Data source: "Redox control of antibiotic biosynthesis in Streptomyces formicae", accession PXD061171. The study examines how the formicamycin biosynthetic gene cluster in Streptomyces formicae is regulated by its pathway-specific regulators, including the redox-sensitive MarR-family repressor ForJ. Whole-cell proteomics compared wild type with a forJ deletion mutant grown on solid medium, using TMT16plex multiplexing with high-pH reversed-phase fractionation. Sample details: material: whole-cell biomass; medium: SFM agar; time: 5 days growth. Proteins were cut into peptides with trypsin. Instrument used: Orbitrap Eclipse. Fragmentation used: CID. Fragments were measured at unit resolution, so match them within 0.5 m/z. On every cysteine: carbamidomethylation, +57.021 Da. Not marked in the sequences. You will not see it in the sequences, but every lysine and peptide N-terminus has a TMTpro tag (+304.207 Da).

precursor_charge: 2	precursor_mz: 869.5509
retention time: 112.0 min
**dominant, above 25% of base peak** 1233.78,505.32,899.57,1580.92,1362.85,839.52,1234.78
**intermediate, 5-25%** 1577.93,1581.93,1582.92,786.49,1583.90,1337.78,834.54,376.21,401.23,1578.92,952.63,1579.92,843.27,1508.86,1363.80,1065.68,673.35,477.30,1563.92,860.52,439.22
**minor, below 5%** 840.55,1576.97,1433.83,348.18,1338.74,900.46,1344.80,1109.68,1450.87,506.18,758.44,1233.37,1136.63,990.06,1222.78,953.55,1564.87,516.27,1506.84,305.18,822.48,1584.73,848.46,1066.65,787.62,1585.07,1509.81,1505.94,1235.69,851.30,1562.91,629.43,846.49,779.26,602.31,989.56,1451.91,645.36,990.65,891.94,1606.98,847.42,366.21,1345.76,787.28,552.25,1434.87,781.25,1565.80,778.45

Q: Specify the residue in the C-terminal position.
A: Arginine (R)

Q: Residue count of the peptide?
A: It contains 13 residues.

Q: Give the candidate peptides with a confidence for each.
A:
1) AEPALLPLLDLIR	90%

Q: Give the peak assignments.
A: 401.23 is y3 | 516.27 is y4 | 629.43 is y5 | 839.52 is y7 | 952.63 is y8 | 1065.68 is y9 | 1136.63 is y10 | 1233.78 is y11 | 1362.85 is y12 | 376.21 is b1 | 505.32 is b2 | 673.35 is b4 | 786.49 is b5 | 899.57 is b6 | 1109.68 is b8 | 1222.78 is b9 | 1337.78 is b10 | 1450.87 is b11 | 1563.92 is b12 | 822.48 is y7-17 | 1344.80 is y12-18 | 1433.83 is b11-17 | 348.18 is a1 | 477.30 is a2 | 758.44 is a5 | 860.52 is parent-18(2+) | 506.18 is b2+i | 840.55 is y7+i | 900.46 is b6+i | 953.55 is y8+i | 1066.65 is y9+i | 1234.78 is y11+i | 1338.74 is b10+i | 1363.80 is y12+i | 1434.87 is b11-17+i | 1451.91 is b11+i | 1564.87 is b12+i